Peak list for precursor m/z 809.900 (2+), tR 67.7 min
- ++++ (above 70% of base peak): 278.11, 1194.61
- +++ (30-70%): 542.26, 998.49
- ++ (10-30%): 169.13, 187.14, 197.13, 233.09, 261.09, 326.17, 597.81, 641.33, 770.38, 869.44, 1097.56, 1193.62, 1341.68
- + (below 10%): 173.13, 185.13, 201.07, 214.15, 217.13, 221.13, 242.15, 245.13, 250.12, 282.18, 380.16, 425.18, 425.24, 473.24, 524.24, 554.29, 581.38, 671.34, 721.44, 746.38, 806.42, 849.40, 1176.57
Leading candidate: YNFPVEVEVPMER(+10.01)
Match confidence: almost certain, 99%
Mods: a heavy SILAC label on R13
Bonds covered: 9 of 12
Protein's organism: Homo sapiens
Residues whose order the peaks leave open: Y1-N2, P10-E12
Fragment annotation: [(169.13, "internal PV-CO"), (185.13, "y1"), (197.13, "internal PV"), (217.13, "internal FP-CO"), (245.13, "internal FP"), (250.12, "a2"), (261.09, "b2-NH3"), (278.11, "b2"), (326.17, "internal PVE"), (425.18, "b3"), (425.24, "internal PVEV"), (473.24, "internal FPVE"), (542.26, "y4"), (554.29, "internal PVEVE"), (597.81, "y10++"), (641.33, "y5"), (671.34, "y11++"), (770.38, "y6"), (869.44, "y7"), (998.49, "y8"), (1097.56, "y9"), (1194.61, "y10"), (1341.68, "y11")]

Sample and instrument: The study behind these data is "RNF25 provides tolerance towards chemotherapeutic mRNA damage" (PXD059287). The specimen is from Homo sapiens. Sample conditions: strain: HAP1; material: cells; dose: 5 µM; time: 4 hours; extract: diGly (ubiquitin remnant) peptide enrichment. Digestion enzyme: trypsin. The fragmentation method was HCD, and the measurements were made on Q Exactive Plus.